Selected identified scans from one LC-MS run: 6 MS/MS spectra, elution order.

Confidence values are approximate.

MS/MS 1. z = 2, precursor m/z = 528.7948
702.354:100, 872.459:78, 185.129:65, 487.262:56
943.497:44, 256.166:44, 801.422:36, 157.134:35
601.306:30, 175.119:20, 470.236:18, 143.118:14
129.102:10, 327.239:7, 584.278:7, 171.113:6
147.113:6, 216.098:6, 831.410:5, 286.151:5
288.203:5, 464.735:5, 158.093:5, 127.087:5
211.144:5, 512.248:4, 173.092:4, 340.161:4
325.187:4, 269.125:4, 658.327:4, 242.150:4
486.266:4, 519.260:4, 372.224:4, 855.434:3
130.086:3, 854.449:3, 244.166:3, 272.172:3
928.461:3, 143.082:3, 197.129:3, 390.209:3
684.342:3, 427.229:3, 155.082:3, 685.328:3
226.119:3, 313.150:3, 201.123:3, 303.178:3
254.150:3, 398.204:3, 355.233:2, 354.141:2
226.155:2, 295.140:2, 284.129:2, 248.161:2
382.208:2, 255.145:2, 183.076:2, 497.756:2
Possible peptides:
#1 IAAVTNPSQR 0.99
Modified residues: none
Cleavages seen: 9 of 9
Observed mass: 1055.575 Da
Peak labels: 143.082 [int. AA] | 143.118 [int. AV-CO] | 157.134 [a(2)] | 158.093 [y(1)-NH3] | 171.113 [int. AV] | 175.119 [y(1)] | 185.129 [b(2)] | 201.123 [int. VT] | 216.098 [int. TN] | 242.150 [int. AAV] | 256.166 [b(3)] | 286.151 [y(2)-NH3] | 295.140 [int. TNP-H2O] | 303.178 [y(2)] | 313.150 [int. TNP] | 327.239 [a(4)] | 355.233 [b(4)] | 390.209 [y(3)] | 470.236 [y(4)-NH3] | 487.262 [y(4)] | 584.278 [y(5)-NH3] | 601.306 [y(5)] | 684.342 [y(6)-H2O] | 685.328 [y(6)-NH3] | 702.354 [y(6)] | 801.422 [y(7)] | 854.449 [y(8)-H2O] | 855.434 [y(8)-NH3] | 872.459 [y(8)] | 943.497 [y(9)]

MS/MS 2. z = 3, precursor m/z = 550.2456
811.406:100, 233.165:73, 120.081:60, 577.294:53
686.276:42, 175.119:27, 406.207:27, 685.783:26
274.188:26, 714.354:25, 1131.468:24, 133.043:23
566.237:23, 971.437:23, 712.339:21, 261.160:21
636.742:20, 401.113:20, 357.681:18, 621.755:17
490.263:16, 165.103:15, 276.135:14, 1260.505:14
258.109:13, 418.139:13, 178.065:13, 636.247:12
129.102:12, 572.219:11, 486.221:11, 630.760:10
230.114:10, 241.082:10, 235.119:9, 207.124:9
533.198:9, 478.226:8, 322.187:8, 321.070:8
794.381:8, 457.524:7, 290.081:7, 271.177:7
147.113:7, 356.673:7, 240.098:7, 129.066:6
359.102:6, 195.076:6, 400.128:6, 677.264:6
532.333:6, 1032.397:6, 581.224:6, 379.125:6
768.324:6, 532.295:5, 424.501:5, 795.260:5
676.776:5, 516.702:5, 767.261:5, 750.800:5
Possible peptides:
#1 LFQEC[+57.0215]C[+57.0215]PHSTDRV 0.99
Modified residues: carbamidomethylation on C5 and carbamidomethylation on C6
Cleavages seen: 10 of 12
Observed mass: 1647.715 Da
Peak labels: 120.081 [imm(F)] | 133.043 [imm(C(cam))] | 207.124 [int. PH-CO] | 230.114 [int. QE-CO] | 233.165 [a(2)] | 235.119 [int. PH] | 240.098 [int. QE-H2O] | 258.109 [int. QE] | 261.160 [b(2)] | 274.188 [y(2)] | 276.135 [int. FQ] | 290.081 [int. EC[+57.0215]] | 321.070 [int. C[+57.0215]C[+57.0215]] | 357.681 [y(6)++] | 400.128 [int. QEC[+57.0215]-H2O] | 406.207 [y(7)++] | 418.139 [int. QEC[+57.0215]] | 486.221 [y(8)++] | 490.263 [y(4)] | 566.237 [y(9)++] | 577.294 [y(5)] | 621.755 [b(10)-H2O++] | 630.760 [b(10)++] | 685.783 [y(11)-H2O++] | 686.276 [y(11)-NH3++] | 714.354 [y(6)] | 768.324 [y(12)++] | 794.381 [y(7)-NH3] | 811.406 [y(7)] | 971.437 [y(8)] | 1131.468 [y(9)] | 1260.505 [b(10)]

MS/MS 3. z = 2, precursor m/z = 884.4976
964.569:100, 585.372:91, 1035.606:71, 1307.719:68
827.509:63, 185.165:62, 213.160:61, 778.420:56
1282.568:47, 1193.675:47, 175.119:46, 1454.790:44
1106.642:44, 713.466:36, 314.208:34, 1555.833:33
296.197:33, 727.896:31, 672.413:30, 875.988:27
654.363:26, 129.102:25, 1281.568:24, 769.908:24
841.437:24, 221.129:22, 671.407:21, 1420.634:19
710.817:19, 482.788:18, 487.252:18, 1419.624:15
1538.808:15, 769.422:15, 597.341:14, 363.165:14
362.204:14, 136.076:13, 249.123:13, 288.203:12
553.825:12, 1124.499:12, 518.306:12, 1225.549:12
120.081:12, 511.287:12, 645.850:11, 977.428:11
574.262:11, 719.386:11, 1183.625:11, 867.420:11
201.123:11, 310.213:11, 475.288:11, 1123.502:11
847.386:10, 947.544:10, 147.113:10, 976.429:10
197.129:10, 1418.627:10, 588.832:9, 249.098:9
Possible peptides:
#1 LVTFNSAAHNKPSLIR 0.99
Modified residues: none
Cleavages seen: 12 of 15
Observed mass: 1766.981 Da
Peak labels: 120.081 [imm(F)] | 175.119 [y(1)] | 185.165 [a(2)] | 201.123 [int. VT] | 213.160 [b(2)] | 221.129 [int. TF-CO] | 249.123 [int. TF] | 288.203 [y(2)] | 296.197 [b(3)-H2O] | 314.208 [b(3)] | 363.165 [int. TFN] | 482.788 [y(8)++] | 518.306 [y(9)++] | 553.825 [y(10)++] | 585.372 [y(5)] | 588.832 [y(11)-NH3++] | 597.341 [y(11)++] | 645.850 [y(12)-NH3++] | 654.363 [y(12)++] | 713.466 [y(6)] | 719.386 [y(13)-NH3++] | 727.896 [y(13)++] | 769.422 [y(14)-H2O++] | 769.908 [y(14)-NH3++] | 778.420 [y(14)++] | 827.509 [y(7)] | 875.988 [prec-NH3++] | 947.544 [y(8)-NH3] | 964.569 [y(8)] | 1035.606 [y(9)] | 1106.642 [y(10)] | 1183.625 [b(11)] | 1193.675 [y(11)] | 1307.719 [y(12)] | 1454.790 [y(13)] | 1538.808 [y(14)-NH3] | 1555.833 [y(14)]

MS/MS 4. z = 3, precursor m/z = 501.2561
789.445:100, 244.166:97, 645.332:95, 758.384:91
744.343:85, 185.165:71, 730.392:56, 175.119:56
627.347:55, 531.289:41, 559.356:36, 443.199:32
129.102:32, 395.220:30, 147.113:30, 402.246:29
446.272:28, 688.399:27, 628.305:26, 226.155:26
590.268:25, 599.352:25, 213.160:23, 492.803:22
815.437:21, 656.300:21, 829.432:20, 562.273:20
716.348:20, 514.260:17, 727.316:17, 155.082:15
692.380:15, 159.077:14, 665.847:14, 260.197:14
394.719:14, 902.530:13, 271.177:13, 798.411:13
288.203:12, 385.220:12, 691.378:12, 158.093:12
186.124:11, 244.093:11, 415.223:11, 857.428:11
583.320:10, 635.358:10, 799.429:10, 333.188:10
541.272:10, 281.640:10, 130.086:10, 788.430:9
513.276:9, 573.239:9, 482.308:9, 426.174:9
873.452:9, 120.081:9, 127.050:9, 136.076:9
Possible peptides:
#1 GNDRFPGLNENLR 0.99
Modified residues: none
Cleavages seen: 10 of 12
Observed mass: 1500.746 Da
Peak labels: 120.081 [imm(F)] | 158.093 [y(1)-NH3] | 175.119 [y(1)] | 271.177 [y(2)-NH3] | 288.203 [y(2)] | 385.220 [y(3)-NH3] | 402.246 [y(3)] | 426.174 [b(4)-NH3] | 443.199 [b(4)] | 513.276 [y(4)-H2O] | 514.260 [y(4)-NH3] | 531.289 [y(4)] | 562.273 [a(5)] | 573.239 [b(5)-NH3] | 590.268 [b(5)] | 628.305 [y(5)-NH3] | 645.332 [y(5)] | 665.847 [y(11)++] | 716.348 [a(7)] | 727.316 [b(7)-NH3] | 744.343 [b(7)] | 798.411 [y(7)-NH3] | 815.437 [y(7)] | 829.432 [a(8)] | 857.428 [b(8)]

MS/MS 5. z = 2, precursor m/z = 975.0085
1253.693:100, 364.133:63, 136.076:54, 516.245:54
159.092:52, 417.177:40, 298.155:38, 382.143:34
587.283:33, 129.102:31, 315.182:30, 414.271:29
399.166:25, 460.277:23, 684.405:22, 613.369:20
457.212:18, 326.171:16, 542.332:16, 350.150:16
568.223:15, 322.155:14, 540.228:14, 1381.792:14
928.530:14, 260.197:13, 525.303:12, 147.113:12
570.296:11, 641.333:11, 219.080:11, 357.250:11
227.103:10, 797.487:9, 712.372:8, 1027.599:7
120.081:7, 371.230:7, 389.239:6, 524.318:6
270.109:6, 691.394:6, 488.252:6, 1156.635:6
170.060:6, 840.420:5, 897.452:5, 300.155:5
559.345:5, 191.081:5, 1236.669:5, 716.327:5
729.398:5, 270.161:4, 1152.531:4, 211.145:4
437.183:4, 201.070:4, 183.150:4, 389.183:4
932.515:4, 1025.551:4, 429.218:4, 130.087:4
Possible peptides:
#1 MSYWKPEVMIAAQGPLK 0.99
Modified residues: none
Cleavages seen: 15 of 16
Observed mass: 1948.002 Da
Peak labels: 129.102 [y(1)-H2O] | 130.087 [y(1)-NH3] | 136.076 [imm(Y)] | 147.113 [y(1)] | 159.092 [imm(W)] | 183.150 [int. PL-CO] | 201.070 [b(2)-H2O] | 211.145 [int. PL] | 219.080 [b(2)] | 227.103 [int. PE] | 260.197 [y(2)] | 315.182 [int. WK] | 322.155 [int. YW-CO] | 326.171 [int. PEV] | 350.150 [int. YW] | 357.250 [y(3)] | 364.133 [b(3)-H2O] | 382.143 [b(3)] | 414.271 [y(4)] | 437.183 [int. SYW] | 457.212 [int. PEVM] | 525.303 [y(5)-NH3] | 540.228 [a(4)] | 542.332 [y(5)] | 568.223 [b(4)] | 570.296 [int. PEVMI] | 613.369 [y(6)] | 641.333 [int. PEVMIA] | 684.405 [y(7)] | 691.394 [y(13)++] | 797.487 [y(8)] | 928.530 [y(9)] | 1027.599 [y(10)] | 1152.531 [b(9)] | 1156.635 [y(11)] | 1236.669 [y(12)-NH3] | 1253.693 [y(12)] | 1381.792 [y(13)]

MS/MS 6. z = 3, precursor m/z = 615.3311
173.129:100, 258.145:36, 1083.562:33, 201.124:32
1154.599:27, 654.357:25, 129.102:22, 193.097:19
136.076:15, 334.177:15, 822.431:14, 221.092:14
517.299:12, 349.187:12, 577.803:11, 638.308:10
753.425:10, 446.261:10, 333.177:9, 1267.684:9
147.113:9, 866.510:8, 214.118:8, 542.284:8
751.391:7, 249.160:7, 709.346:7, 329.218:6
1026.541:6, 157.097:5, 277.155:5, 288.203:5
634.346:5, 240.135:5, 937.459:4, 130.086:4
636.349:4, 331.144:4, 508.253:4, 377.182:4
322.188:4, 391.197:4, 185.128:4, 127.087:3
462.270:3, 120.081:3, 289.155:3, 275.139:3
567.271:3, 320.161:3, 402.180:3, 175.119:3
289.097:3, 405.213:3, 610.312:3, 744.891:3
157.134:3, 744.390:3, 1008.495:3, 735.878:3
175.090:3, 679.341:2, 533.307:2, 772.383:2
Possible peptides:
#1 SLGVGYLAGC[+57.0215]LVHALGEK 0.99
Modified residues: carbamidomethylation on C10
Cleavages seen: 14 of 17
Observed mass: 1842.971 Da
Peak labels: 129.102 [y(1)-H2O] | 130.086 [y(1)-NH3] | 136.076 [imm(Y)] | 147.113 [y(1)] | 157.097 [int. GV] | 157.134 [int. LA-CO] | 173.129 [a(2)] | 185.128 [int. LA] | 193.097 [int. GY-CO] | 201.124 [b(2)] | 214.118 [int. GVG] | 221.092 [int. GY] | 240.135 [b(3)-H2O] | 249.160 [int. YL-CO] | 258.145 [b(3)] | 277.155 [int. YL] | 289.097 [int. AGC[+57.0215]] | 320.161 [int. VGY] | 322.188 [int. HAL] | 331.144 [int. GC[+57.0215]L] | 333.177 [y(3)] | 334.177 [int. GYL] | 377.182 [int. GVGY] | 402.180 [int. LAGC[+57.0215]] | 405.213 [int. GYLA] | 446.261 [y(4)] | 517.299 [y(5)] | 542.284 [y(10)++] | 577.803 [y(11)++] | 634.346 [y(12)++] | 636.349 [y(6)-H2O] | 654.357 [y(6)] | 735.878 [y(14)-NH3++] | 744.390 [y(14)++] | 744.891 [y(14)++ isotope] | 753.425 [y(7)] | 822.431 [y(16)++] | 866.510 [y(8)] | 1026.541 [y(9)] | 1083.562 [y(10)] | 1154.599 [y(11)] | 1267.684 [y(12)]

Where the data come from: organism=Homo sapiens. How were the ions fragmented? By HCD.